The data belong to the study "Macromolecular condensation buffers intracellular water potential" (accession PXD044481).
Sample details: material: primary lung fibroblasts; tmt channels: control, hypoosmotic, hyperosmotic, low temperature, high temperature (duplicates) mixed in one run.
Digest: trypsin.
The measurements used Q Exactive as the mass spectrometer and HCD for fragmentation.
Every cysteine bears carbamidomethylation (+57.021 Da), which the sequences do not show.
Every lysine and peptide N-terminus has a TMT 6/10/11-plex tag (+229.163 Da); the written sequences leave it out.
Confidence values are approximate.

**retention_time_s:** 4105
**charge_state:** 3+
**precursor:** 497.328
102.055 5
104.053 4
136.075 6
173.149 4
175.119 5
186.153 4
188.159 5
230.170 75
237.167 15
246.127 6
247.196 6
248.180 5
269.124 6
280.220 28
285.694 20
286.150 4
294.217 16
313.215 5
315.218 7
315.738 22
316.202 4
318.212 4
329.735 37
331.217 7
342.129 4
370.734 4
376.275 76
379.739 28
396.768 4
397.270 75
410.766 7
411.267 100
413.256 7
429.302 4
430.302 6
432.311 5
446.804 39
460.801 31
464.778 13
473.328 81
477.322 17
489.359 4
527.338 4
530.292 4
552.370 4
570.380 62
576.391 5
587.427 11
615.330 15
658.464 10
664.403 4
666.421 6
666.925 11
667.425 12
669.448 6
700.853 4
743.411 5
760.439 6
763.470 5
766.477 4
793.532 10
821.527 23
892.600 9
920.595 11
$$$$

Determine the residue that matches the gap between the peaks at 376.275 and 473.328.
Taking the difference yields 97.053, in agreement with proline (P), residue mass 97.053.

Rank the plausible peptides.
KAYVPPK 99%

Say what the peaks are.
411.267 b3 2+; 473.328 y2; 376.275 y1; 230.170 intact tag; 570.380 y3; 329.735 b2 2+; 460.801 b4 2+; 821.527 b3; 285.694 y3 2+; 294.217 b1 2+; 237.167 y2 2+; 920.595 b4; 587.427 b1; 793.532 a3; 658.464 b2; 892.600 a4; 136.075 Imm-Y; 669.448 y4; 552.370 y3-H2O